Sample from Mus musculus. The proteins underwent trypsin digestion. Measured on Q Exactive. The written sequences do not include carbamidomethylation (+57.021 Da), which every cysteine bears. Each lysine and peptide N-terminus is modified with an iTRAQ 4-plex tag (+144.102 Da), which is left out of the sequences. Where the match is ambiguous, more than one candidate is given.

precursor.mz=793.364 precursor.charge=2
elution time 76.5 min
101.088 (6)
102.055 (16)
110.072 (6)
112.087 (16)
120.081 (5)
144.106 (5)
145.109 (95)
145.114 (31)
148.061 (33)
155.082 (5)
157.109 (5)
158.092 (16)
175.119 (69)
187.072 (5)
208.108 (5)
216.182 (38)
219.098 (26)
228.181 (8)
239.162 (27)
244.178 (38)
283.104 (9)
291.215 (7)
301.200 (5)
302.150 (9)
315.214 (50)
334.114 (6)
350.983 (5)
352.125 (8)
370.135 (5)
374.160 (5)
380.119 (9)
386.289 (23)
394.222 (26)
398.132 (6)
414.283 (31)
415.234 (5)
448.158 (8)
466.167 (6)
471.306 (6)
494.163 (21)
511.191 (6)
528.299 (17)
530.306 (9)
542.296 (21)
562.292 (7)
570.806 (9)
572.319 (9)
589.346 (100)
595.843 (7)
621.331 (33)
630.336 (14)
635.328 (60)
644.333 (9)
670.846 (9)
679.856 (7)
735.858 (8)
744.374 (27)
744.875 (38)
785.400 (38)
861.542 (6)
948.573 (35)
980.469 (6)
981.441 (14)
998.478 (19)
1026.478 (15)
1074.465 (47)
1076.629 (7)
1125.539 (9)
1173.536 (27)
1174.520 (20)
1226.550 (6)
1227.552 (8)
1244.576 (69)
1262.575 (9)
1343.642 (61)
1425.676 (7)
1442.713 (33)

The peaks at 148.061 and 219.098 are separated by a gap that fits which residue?
The match is alanine (A): gap 71.037, residue mass 71.037.

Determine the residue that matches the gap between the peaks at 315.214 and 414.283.
The spacing comes out at 99.069. That corresponds to valine (V), residue mass 99.068.

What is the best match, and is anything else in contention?
* VAVGCRLS(ph)NGEAE (99%)

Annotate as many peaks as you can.
y1 = 148.061, y2 = 219.098, b1 = 244.178, b2 = 315.214, b3 = 414.283, b4 = 471.306, b6++ = 394.222, y10-H3PO4 = 1074.465, y11-H3PO4 = 1173.536, y12-H3PO4 = 1244.576, b9-H3PO4++ = 542.296, b10-H3PO4++ = 570.806, b11-H3PO4++ = 635.328, b12-H3PO4++ = 670.846, a1 = 216.182, a3 = 386.289, precursor-H3PO4++ = 744.374, GCR internal = 374.160, immonium E = 102.055, immonium R-NH3 = 112.087, cleaved tag = 145.109, precursor-H3PO4++ M+1 = 744.875

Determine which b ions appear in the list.
b1, b2, b3, b4 and b6.

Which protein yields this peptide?
LLGL scribble cell polarity complex component 2 (Llgl2, Q3TJ91), residues 1015 to 1027.

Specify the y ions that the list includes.
y1 and y2.